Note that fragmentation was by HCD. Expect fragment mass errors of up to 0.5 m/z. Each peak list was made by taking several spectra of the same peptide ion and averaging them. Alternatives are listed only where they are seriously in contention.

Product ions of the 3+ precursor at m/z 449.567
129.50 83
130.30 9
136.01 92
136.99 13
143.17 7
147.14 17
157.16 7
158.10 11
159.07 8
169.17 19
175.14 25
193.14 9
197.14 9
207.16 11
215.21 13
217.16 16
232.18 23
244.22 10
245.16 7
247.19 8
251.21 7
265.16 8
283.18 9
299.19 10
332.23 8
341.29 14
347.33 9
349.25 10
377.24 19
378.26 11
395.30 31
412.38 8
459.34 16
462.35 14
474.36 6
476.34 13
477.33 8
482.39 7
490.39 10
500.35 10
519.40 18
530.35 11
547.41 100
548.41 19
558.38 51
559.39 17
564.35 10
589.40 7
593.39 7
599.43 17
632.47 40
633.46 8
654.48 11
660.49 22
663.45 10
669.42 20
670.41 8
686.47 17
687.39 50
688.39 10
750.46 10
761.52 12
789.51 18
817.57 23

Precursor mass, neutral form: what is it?
From (m/z − 1.00728) × 3 we get 1345.679 Da.

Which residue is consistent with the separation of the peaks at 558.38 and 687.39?
Gap of 129.01 observed, consistent with residue mass 129.04 for glutamate (E).

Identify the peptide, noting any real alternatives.
RGYIGIEYYGR
Confidence in the match: 99%

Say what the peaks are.
175.14 → y1 +R
232.18 → y2 +G
395.30 → y3 +Y
558.38 → y4 +Y
687.39 → y5 +E
377.24 → b3 +RGY
490.39 → b4 +I
547.41 → b5 +G
660.49 → b6 +I
789.51 → b7 +E
157.16 → y1-H2O
215.21 → y2-NH3
197.14 → b2-NH3
265.16 → b5-H2O++
349.25 → a3
462.35 → a4
136.01 → imm Y
548.41 → b5 isotope
559.39 → y4 isotope
688.39 → y5 isotope

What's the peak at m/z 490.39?
Assignment for m/z 490.39: b4, i.e. the first 4 residues (RGYI), charge 1+.

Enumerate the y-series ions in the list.
y1, y2, y3, y4 and y5.